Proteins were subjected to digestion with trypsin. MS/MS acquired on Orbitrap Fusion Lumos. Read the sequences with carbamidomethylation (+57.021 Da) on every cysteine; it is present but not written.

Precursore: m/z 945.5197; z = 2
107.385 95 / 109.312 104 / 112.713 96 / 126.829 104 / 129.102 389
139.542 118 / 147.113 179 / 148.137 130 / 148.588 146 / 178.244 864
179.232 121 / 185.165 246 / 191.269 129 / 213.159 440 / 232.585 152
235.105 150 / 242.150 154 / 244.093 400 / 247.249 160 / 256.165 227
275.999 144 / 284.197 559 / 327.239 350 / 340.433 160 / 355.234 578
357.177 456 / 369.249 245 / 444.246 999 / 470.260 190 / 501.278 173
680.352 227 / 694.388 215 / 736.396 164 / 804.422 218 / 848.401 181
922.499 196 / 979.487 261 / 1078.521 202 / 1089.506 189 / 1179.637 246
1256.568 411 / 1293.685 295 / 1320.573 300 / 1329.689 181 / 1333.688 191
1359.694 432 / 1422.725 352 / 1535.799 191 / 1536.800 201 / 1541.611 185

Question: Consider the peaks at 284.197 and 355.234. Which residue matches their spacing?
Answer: Subtraction gives 71.037, which matches the residue mass of alanine (A) (71.037).

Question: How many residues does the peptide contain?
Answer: It has 18 residues.

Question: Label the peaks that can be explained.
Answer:
444.246 y(4)
355.234 b(4)
284.197 b(3)
357.177 internal-IEN
213.159 b(2)
129.102 y(1)-H2O
1422.725 y(13)
327.239 a(4)
1293.685 y(12)
185.165 a(2)
1179.637 y(11)
256.165 internal-AAI
694.388 y(6)
1536.800 y(14) M+1
922.499 y(8)
1535.799 y(14)
147.113 y(1)
242.150 internal-VAA

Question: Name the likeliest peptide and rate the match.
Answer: LVAAIENGTVIDHIPAEK (confidence 99%)

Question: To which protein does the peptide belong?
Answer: Aspartate carbamoyltransferase regulatory chain (pyrI, A0AAD1F836), residues 9 to 26.

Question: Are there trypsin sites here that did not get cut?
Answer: The peptide contains none.

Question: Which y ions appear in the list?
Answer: y1, y4, y6, y8, y11, y12, y13 and y14.

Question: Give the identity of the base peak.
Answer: m/z 444.246 is assigned as y(4), that is, the last 4 residues (PAEK), charge 1+.